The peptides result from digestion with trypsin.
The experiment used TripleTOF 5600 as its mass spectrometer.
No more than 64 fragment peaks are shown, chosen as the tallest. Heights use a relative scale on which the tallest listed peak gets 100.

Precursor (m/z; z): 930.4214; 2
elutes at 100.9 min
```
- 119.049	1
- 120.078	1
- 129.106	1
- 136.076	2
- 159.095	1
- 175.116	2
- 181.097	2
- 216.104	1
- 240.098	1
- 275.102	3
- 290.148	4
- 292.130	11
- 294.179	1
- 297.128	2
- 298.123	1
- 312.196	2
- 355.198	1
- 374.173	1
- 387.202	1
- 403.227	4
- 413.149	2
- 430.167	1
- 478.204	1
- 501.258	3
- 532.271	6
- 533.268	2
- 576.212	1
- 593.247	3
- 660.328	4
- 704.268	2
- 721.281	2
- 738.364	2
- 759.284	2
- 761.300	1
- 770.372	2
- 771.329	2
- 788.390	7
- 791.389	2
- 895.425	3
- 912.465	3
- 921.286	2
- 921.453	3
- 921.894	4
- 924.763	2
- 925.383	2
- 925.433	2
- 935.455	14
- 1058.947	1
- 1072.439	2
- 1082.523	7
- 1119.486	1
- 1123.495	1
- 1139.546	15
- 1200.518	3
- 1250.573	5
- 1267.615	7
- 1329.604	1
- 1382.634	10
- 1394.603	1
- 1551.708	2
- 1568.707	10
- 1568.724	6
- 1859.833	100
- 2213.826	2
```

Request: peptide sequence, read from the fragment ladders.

A neutral mass of 1858.828 Da follows from the precursor at m/z 930.4214 with charge 2+.

Here is the y series, read from the C-terminus and starting from water plus a proton (19.018):
y1 175.116: +156.098 = R
y2 290.148: +115.032 = D
y3 403.227: +113.079 = L/I
y4 532.271: +129.044 = E
y5 660.328: +128.057 = Q
y6 788.390: +128.062 = Q
y7 935.455: +147.065 = F
y8 1082.523: +147.068 = F
y9 1139.546: +57.023 = G
y10 1267.615: +128.069 = Q
y11 1382.634: +115.019 = D
y12 1568.707: +186.073 = W
Subtracting the last y ion from MH+: 291.13 = maybe Q + Y; order not shown

The b series goes from the N-terminus, and its starting value is a proton (1.007):
b2 292.130: +291.123 = maybe Q + Y; order not shown
b3 478.204: +186.074 = W
b4 593.247: +115.043 = D
b 925.383: +332.136 = an unread stretch
b 1072.439: +147.056 = F

Result: <gap 291.123>WDQGFFQQELDR, incomplete where a mass is shown. Read L as L or I.

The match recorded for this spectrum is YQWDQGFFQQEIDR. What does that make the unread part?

The gap of 291.123 is YQ, calculated 291.122.
Peptide mass: 1858.827 Da (calculated).

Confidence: secure, 99%
Assignments: prec at 1859.833, y9 at 1139.546, y7 at 935.455, b2 at 292.130, y12 at 1568.707, y11 at 1382.634, y6 at 788.390, y10 at 1267.615, y8 at 1082.523, y4 at 532.271, y10-NH3 at 1250.573, y5 at 660.328, prec-NH3(2+) at 921.894, y3 at 403.227, y2 at 290.148, b2-NH3 at 275.102, b4 at 593.247, b9 at 1200.518, y1 at 175.116, b5 at 721.281, y12-NH3 at 1551.708, immonium Y at 136.076, b7 at 925.383, b5-NH3 at 704.268, y6-H2O at 770.372, b8 at 1072.439, b6-NH3 at 761.300, immonium W at 159.095, b4-NH3 at 576.212, b3 at 478.204, immonium F at 120.078